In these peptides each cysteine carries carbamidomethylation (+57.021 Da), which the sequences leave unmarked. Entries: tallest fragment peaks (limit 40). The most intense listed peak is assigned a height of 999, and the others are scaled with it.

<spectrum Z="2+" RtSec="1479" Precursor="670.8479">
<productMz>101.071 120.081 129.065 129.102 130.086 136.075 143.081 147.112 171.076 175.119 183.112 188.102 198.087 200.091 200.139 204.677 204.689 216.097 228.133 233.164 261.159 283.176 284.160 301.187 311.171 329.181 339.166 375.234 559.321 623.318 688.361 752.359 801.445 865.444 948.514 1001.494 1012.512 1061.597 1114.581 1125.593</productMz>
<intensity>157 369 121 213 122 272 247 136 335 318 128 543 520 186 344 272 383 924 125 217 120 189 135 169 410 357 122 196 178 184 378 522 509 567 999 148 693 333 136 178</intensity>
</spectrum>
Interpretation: NTLFLQ(deam)M(ox)TSLR, high
Mods: deamidation on Q6 and oxidation on M7; Formula: C58H97N15O19S; Calculated monoisotopic mass: 1339.6806 Da; Matched intensity: 70%; Bond coverage: 7 of 10; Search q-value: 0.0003; Measured neutral mass: 1339.681 Da; Residues the ladder does not order: N1-T2, M7-T8, S9-L10
Ion assignments: 120.08 is immonium F | 175.12 is y(1) | 188.10 is a(2) | 198.09 is b(2)-H2O | 216.10 is b(2) | 233.16 is int LF-CO | 261.16 is int LF | 301.19 is a(3) | 311.17 is b(3)-H2O | 329.18 is b(3) | 375.23 is y(3) | 559.32 is y(5)-CH4SO | 623.32 is y(5) | 688.36 is y(6)-CH4SO | 752.36 is y(6) | 801.45 is y(7)-CH4SO | 865.44 is y(7) | 948.51 is y(8)-CH4SO | 1012.51 is y(8) | 1061.60 is y(9)-CH4SO | 1125.59 is y(9)

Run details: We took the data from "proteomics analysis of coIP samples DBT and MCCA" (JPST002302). Species: Mus musculus. Experimental condition: genotype: wild type; treatment: IgG control pull-down. Digestion of the proteins employed trypsin. Which instrument and fragmentation? Q Exactive and HCD.